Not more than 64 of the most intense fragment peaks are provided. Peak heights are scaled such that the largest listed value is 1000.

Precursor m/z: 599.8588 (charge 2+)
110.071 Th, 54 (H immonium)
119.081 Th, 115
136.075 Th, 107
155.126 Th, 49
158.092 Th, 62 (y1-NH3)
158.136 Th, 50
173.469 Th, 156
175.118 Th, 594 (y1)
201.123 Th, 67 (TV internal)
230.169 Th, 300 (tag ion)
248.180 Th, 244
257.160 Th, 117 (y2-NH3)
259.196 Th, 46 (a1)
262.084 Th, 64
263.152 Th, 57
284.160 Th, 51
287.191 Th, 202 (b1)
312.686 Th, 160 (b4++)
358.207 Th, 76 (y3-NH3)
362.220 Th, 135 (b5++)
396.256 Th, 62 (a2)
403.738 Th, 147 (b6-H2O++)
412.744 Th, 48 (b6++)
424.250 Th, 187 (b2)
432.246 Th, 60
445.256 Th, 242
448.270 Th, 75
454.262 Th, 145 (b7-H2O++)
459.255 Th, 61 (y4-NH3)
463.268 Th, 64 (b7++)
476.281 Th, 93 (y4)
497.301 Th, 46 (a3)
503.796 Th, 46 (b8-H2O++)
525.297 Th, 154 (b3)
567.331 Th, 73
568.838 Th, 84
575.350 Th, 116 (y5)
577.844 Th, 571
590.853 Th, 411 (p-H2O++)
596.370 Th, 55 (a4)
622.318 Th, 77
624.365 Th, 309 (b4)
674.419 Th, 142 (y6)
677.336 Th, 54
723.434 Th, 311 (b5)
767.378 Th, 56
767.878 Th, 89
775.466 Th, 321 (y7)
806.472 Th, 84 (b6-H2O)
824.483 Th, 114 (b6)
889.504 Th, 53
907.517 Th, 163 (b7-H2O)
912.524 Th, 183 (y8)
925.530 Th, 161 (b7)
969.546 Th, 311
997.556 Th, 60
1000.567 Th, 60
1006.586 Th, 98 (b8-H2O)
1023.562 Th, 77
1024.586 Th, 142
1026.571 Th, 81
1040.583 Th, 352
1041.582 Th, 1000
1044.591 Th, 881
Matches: {"[+229.1629]-GHTVVTTVR": "very strong, 99%"}
Modifications: a TMT 6/10/11-plex tag on the N-terminus
Precursor mass error: -0.2 ppm
Share of listed intensity explained: 50%
Bonds covered: 8 of 8
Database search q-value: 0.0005
Protein: Cinnamyl-alcohol dehydrogenase-like protein (CTHT_0001570, G0RZ36)
Protein positions: 25-33
Species: Chaetomium thermophilum
Observed mass: 1197.703 Da
Stretches of unproven order: none

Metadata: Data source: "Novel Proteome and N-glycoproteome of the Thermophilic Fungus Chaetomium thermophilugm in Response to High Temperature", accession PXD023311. Organism of origin: Thermochaetoides thermophila. Recorded for this sample: strain: CGMCC 3.17990; material: mycelium; medium: CCM medium; time: 3 days growth; temperature: 30, 50 and 55 °C mixed in one TMT set; fraction: 16. The protein sample was treated with trypsin for digestion. Tandem mass spectra were obtained on Q Exactive Plus by means of HCD fragmentation.